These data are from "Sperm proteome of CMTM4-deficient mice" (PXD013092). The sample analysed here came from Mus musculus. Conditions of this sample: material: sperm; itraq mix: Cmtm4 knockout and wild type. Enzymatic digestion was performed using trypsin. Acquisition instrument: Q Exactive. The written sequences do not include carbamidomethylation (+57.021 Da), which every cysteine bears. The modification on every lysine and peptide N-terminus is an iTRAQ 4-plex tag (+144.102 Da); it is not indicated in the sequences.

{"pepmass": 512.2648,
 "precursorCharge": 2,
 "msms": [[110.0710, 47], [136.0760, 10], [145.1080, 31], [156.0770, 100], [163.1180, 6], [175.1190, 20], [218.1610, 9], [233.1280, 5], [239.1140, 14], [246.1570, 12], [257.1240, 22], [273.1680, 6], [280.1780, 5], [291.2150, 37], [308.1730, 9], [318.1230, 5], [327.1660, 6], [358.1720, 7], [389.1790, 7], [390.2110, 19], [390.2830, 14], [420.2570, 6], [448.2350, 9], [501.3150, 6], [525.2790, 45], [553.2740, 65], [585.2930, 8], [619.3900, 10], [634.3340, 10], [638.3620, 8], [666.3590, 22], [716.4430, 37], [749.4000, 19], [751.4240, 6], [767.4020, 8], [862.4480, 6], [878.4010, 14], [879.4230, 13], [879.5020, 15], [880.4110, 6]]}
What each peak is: 156.0770: y_1, 257.1240: y_2, 358.1720: y_3, 246.1570: b_1, 390.2110: b_3, 553.2740: b_4, 666.3590: b_5, 767.4020: b_6, 239.1140: y_2-H2O, 749.4000: b_6-H2O, 218.1610: a_1, 525.2790: a_4, 638.3620: a_5, 110.0710: Imm-H, 136.0760: Imm-Y, 145.1080: whole tag
Peptide call: TSGYLTTH
Chance of being right: 0.99
PTMs: only the fixed ones | Molecular formula: C42[13C]3H70N11[15N]O15 | Error: -0.4 ppm | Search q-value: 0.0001 | Precursor neutral mass: 1022.515 Da | Order not shown by the fragments: S2-G3